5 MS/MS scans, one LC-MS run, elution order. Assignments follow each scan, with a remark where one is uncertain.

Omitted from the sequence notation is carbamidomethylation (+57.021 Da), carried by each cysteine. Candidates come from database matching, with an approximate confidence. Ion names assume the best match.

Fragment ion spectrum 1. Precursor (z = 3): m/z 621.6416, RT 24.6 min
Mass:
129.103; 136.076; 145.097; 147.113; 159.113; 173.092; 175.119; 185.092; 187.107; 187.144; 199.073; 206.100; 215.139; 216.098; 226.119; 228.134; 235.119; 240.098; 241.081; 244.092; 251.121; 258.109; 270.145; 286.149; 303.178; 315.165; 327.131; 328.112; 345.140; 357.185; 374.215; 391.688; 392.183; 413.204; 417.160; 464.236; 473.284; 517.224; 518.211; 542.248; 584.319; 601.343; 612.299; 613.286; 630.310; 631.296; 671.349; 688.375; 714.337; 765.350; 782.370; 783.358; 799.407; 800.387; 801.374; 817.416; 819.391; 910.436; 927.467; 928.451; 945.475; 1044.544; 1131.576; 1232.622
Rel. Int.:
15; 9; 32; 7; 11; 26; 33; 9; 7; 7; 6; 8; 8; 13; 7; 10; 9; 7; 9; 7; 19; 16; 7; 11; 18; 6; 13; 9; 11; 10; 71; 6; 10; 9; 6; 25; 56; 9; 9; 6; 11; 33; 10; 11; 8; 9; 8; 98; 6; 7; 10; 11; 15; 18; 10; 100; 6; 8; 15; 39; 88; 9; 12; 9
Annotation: 175.12 is y1 +R, 303.18 is y2 +Q, 374.22 is y3 +A, 473.28 is y4 +V, 601.34 is y5 +Q, 688.38 is y6 +S, 817.42 is y7 +E, 945.48 is y8 +Q, 1044.54 is y9 +V, 1131.58 is y10 +S, 1232.62 is y11 +T, 173.09 is b2 +TA, 417.16 is b4 +Q(deam)D, 518.21 is b5 +T, 631.30 is b6 +L, 286.15 is y2-17, 357.19 is y3-17, 584.32 is y5-17, 671.35 is y6-17, 799.41 is y7-18, 800.39 is y7-17, 927.47 is y8-18, 928.45 is y8-17, 464.24 is y8-18^2, 613.29 is b6-18, 714.34 is b7-18, 145.10 is a2, 159.11 is internal-SV-28, 187.11 is internal-SV, 187.14 is internal-TL-28, 215.14 is internal-TL, 216.10 is internal-SQ, 228.13 is internal-VQ, 240.10 is internal-QE-18, 258.11 is internal-QE, 315.17 is internal-SVQ, 327.13 is internal-QES-18, 345.14 is internal-QES
Best hit: TAQ(deam)DTLTSVQESQVAQR
Match probability: 0.95
Modified residues: deamidation on Q3 | Chemical formula: C75H127N23O32 | Share of listed intensity explained: 79%

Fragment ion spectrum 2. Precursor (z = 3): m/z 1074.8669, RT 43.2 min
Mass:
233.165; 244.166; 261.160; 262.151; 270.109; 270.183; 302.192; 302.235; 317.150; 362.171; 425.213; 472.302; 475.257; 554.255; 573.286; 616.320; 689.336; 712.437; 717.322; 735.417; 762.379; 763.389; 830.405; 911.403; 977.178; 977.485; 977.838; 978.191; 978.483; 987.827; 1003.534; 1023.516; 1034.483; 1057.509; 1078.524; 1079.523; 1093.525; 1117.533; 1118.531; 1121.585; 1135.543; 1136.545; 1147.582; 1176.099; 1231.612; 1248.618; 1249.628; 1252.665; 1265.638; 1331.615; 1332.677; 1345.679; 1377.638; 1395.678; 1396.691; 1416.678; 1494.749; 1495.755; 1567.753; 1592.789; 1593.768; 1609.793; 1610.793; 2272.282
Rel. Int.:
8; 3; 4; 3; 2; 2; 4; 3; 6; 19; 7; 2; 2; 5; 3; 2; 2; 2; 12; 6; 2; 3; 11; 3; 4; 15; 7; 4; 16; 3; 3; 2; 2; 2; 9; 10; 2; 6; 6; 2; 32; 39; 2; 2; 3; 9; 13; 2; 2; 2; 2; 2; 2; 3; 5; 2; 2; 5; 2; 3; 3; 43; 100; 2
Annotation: 1332.68 is y27^2, 1610.79 is b17, 1416.68 is y29-18^2, 1592.79 is b17-18, 1593.77 is b17-17
Best hit: TAAKGEATAERPGEAAVASSPSKANGQEN(deam)GHVK isolated at M+1
Match probability: 0.25
Close rivals: TAAKGEATAERPGEAAVASSPSKAN(deam)GQENGHVK isolated at M+1 [0.20]; TAAKGEATAERPGEAAVASSPSKANGQENGHVK isolated at M+2 [0.10]; something else [0.45]

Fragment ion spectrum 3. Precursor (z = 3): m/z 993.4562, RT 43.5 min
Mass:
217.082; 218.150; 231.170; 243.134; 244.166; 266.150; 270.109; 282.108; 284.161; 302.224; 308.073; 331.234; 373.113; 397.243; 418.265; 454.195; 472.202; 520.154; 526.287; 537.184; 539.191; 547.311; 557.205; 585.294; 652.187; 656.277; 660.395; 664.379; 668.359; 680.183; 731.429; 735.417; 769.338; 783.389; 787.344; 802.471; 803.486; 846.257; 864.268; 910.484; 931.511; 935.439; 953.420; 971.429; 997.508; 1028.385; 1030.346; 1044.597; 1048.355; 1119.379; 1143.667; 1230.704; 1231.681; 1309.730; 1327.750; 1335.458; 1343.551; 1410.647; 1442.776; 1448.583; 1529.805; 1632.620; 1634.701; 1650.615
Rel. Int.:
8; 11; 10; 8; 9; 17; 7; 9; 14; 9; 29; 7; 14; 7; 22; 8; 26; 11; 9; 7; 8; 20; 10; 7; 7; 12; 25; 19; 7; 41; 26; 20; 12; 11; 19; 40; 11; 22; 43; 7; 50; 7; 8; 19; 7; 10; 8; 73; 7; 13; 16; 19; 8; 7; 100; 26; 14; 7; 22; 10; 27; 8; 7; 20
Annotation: 218.15 is y2 +AK, 331.23 is y3 +L, 418.27 is y4 +S, 547.31 is y5 +E, 660.40 is y6 +L, 731.43 is y7 +A, 802.47 is y8 +A, 931.51 is y9 +E, 1044.60 is y10 +L, 1143.67 is y11 +V, 1230.70 is y12 +S, 1327.75 is y13 +P, 664.38 is y13^2, 1442.78 is y14 +D, 1529.81 is y15 +S, 308.07 is b2 +M(ox)C, 520.15 is b4 +PD, 680.18 is b5 +C, 864.27 is b7 +PS, 1048.36 is b9 +PS, 1119.38 is b10 +A, 1335.46 is b12 +TD, 1650.62 is b15 +LSD, 1309.73 is y13-18, 846.26 is b7-18, 1030.35 is b9-18, 1632.62 is b15-18, 652.19 is a5, 217.08 is internal-TD, 243.13 is internal-LE, 266.15 is internal-PSV-18, 284.16 is internal-PSV, 397.24 is internal-PSVL, 472.20 is internal-PSATD, 526.29 is internal-PSVLE, 557.21 is internal-PDCPS
Best hit: M(ox)CPDCPSPSATDLSDPSVLEAALESLAK isolated at M+1
Match probability: 0.99
Modified residues: oxidation on M1 | Chemical formula: C123H201N31O48S3 | Share of listed intensity explained: 74%

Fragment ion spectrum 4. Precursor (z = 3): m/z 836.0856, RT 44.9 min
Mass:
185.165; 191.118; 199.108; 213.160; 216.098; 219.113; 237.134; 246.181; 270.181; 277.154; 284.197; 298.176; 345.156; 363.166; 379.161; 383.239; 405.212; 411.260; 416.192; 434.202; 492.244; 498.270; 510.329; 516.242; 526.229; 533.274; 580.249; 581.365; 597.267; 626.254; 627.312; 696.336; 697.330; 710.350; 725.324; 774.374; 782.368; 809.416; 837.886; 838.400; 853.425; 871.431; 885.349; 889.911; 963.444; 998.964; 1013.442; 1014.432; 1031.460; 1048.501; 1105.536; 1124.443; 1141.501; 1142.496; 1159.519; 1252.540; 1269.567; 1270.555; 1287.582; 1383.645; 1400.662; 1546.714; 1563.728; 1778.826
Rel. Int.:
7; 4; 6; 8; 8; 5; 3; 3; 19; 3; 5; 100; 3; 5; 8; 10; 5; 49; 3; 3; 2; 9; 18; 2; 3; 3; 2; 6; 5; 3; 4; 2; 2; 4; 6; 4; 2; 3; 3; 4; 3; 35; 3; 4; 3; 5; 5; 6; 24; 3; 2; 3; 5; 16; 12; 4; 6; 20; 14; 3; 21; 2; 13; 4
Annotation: 246.18 is y2 +VK, 383.24 is y3 +H, 498.27 is y4 +D, 627.31 is y5 +E, 774.37 is y6 +F, 871.43 is y7 +P, 1031.46 is y8 +C, 1159.52 is y9 +Q, 1287.58 is y10 +Q, 1400.66 is y11 +L, 1563.73 is y12 +Y, 782.37 is y12^2, 1778.83 is y14 +SQ, 889.91 is y14^2, 963.44 is y15^2 +F, 998.96 is y16^2 +A, 1048.50 is y17^2 +V, 199.11 is b2 +(fo)-GL, 298.18 is b3 +V, 411.26 is b4 +L, 510.33 is b5 +V, 581.37 is b6 +A, 853.43 is y7-18, 1013.44 is y8-18, 1014.43 is y8-17, 1141.50 is y9-18, 1142.50 is y9-17, 1269.57 is y10-18, 1270.56 is y10-17, 1383.65 is y11-17, 837.89 is y13-17^2, 270.18 is a3, 185.17 is internal-LV-28, 191.12 is internal-AF-28, 213.16 is internal-LV, 216.10 is internal-SQ, 219.11 is internal-AF, 237.13 is internal-HV, 277.15 is internal-YL, 284.20 is internal-LVA, 345.16 is internal-FSQ-18, 363.17 is internal-FSQ, 379.16 is internal-SQY, 405.21 is internal-QYL, 434.20 is internal-AFSQ, 492.24 is internal-SQYL, 526.23 is internal-FSQY, 533.27 is internal-QYLQ, 626.25 is internal-PFEDH, 725.32 is internal-PFEDHV
Best hit: (fo)-GLVLVAFSQYLQQCPFEDHVK
Match probability: 0.90
Modified residues: formylation on the N-terminus | Chemical formula: C115H172N28O33S | Share of listed intensity explained: 93%

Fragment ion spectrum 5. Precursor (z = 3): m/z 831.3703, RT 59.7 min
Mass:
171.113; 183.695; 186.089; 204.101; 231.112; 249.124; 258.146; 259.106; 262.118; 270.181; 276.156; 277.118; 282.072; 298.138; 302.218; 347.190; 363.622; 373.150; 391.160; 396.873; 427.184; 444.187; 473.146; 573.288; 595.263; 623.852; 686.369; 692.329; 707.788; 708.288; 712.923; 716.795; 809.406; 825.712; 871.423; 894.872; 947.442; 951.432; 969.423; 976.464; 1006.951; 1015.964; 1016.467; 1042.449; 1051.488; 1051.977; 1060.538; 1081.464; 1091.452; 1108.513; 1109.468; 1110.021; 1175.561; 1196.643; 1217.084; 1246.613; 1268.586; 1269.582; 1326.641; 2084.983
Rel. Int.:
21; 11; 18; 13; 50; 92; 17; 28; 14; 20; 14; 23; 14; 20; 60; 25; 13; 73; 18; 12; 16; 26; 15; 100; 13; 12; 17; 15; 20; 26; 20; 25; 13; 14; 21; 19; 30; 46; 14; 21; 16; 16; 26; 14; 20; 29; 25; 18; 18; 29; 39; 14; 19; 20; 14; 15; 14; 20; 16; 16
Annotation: 276.16 is y2 +EK, 347.19 is y3 +A, 573.29 is y5 +PE, 686.37 is y6 +L, 947.44 is y8 +CT, 1060.54 is y9 +L, 1175.56 is y10 +D, 1246.61 is y11 +A, 692.33 is y12^2 +H, 1015.96 is y17^2, 1051.49 is y18^2 +A, 1108.51 is y19^2 +N, 277.12 is b2 +EF, 391.16 is b3 +N, 1109.47 is b9, 716.80 is b12^2 +HAD, 258.15 is y2-18, 1006.95 is y17-18^2, 259.11 is b2-18, 373.15 is b3-18, 444.19 is b4-18, 1091.45 is b9-18, 707.79 is b12-18^2, 708.29 is b12-17^2, 894.87 is b15-18^2, 249.12 is a2, 1081.46 is a9, 825.71 is precursor-17^3, 186.09 is internal-NA, 262.12 is internal-FN, 298.14 is internal-PEA, 427.18 is internal-PEAE, 1016.47 is y17^2 isotope
Best hit: EFNAETFTFHADLCTLPEAEK with a sodium ion in place of a proton (+21.982 Da); the site is not settled
Match probability: 0.90

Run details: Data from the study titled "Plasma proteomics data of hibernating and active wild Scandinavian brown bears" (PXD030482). In terms of species, the sample is from Ursus arctos arctos. Plasma proteomics of wild subadult Scandinavian brown bears sampled during hibernation (winter) and in the active state (summer). Paired winter and summer samples from the same bears allow identification of proteins linked to hibernation physiology. Sample conditions: material: blood plasma (EDTA); extract: 50K MWCO filter permeate. Protein digestion was performed with trypsin. Setup: Q Exactive HF, HCD.